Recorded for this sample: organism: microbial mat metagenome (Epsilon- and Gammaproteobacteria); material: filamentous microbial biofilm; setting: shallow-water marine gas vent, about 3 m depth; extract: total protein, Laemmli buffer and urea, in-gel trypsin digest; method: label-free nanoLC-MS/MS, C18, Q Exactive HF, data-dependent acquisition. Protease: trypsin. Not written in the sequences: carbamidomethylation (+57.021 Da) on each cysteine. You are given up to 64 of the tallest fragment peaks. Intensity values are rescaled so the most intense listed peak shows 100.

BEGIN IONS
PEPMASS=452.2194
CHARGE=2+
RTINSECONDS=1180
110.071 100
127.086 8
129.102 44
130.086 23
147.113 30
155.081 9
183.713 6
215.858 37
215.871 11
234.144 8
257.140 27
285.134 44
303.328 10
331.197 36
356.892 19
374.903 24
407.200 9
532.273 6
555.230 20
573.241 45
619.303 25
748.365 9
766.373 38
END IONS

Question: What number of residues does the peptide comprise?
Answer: It contains 8 residues.

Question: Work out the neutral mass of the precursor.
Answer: 902.424 Da, the result of (m/z minus 1.00728) times 2.

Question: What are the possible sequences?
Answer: {"HFSSNPSK": "99%"}

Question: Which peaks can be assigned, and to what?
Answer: imm. H 110.071, y(1)-H2O 129.102, y(1)-NH3 130.086, y(1) 147.113, y(2) 234.144, a(2) 257.140, b(2) 285.134, y(3) 331.197, y(5) 532.273, b(5)-H2O 555.230, b(5) 573.241, y(6) 619.303, y(7)-H2O 748.365, y(7) 766.373

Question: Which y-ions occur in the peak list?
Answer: y1, y2, y3, y5, y6 and y7.

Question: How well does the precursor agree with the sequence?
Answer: The calculated m/z comes out at 452.2196, for an error of -0.4 ppm.

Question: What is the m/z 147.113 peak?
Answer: m/z 147.113: y(1), the last residue (K), charge 1+.

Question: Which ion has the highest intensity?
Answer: The ion imm. H gives the peak at m/z 110.071; it corresponds to the immonium ion of histidine.